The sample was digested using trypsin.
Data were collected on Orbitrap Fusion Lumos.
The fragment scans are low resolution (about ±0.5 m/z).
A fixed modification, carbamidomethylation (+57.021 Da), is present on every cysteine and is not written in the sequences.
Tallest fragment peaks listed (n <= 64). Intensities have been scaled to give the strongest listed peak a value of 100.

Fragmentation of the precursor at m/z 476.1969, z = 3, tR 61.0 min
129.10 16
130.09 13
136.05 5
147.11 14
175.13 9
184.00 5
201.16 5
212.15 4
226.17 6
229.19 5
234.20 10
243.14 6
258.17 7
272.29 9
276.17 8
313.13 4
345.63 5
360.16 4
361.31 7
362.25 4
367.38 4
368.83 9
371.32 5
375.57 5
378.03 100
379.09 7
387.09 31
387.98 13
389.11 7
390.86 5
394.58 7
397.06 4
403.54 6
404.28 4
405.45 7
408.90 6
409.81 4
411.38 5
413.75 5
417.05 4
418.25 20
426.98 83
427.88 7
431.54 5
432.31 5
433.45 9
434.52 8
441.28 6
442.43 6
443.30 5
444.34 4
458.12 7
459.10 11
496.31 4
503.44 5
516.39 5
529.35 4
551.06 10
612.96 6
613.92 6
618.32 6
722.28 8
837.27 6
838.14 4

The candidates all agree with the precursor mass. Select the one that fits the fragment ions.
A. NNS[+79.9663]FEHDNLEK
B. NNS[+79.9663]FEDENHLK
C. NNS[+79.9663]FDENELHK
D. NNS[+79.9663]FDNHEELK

The answer is NNS[+79.9663]FEHDNLEK, option A.

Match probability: 0.99
Assigned peaks:
- 147.11: y1
- 276.17: y2
- 618.32: y5
- 516.39: y8^2
- 229.19: b2
- 272.29: b4^2
- 129.10: y1-H2O
- 258.17: y2-H2O
- 551.06: y9-H3PO4^2
- 413.75: b7-H3PO4^2
- 201.16: a2
- 378.03: y6^2 or b3-H2O